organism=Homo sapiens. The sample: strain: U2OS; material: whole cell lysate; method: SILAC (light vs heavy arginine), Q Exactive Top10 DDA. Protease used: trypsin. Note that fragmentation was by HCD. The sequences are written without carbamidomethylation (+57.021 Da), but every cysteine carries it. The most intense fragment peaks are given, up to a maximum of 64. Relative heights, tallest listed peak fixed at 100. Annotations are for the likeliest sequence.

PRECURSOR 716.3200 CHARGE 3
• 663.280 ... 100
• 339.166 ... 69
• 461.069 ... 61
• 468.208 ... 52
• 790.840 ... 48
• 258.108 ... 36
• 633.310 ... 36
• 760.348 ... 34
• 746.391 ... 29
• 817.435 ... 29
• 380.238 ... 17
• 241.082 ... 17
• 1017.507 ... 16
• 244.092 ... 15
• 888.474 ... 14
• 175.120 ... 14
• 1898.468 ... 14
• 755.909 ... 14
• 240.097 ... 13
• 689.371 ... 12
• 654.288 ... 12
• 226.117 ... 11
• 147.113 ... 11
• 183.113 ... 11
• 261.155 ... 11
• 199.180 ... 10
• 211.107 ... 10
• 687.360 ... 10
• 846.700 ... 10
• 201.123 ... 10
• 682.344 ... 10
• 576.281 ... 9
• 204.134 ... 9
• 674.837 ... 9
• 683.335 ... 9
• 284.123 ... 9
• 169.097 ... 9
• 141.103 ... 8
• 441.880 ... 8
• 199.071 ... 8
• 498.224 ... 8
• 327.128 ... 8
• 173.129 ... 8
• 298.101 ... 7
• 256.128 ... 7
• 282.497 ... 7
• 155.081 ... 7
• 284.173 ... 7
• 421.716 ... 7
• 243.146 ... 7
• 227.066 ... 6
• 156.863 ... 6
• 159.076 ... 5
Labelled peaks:
339.17  b(3)
468.21  b(4)
790.84  y(15)^2
633.31  y(5)
746.39  y(6)
817.44  y(7)
1017.51  y(9)
888.47  y(8)
175.12  y(1)
183.11  a(2)
211.11  b(2)
576.28  y(4)
Interpretation: (-17.03)-QVQEVSSDGGCEAALGTHYR
Confidence: high, 99%
PTMs: cyclisation to pyroglutamate on the N-terminus
Formula: C88H135N27O34S
Monoisotopic mass: 2145.9385 Da
Error: -0.2 ppm
Protein match: FERM domain-containing protein 8 (FRMD8, Q9BZ67)
Residues: 236-255
Taxon: Homo sapiens
Measured neutral mass: 2145.938 Da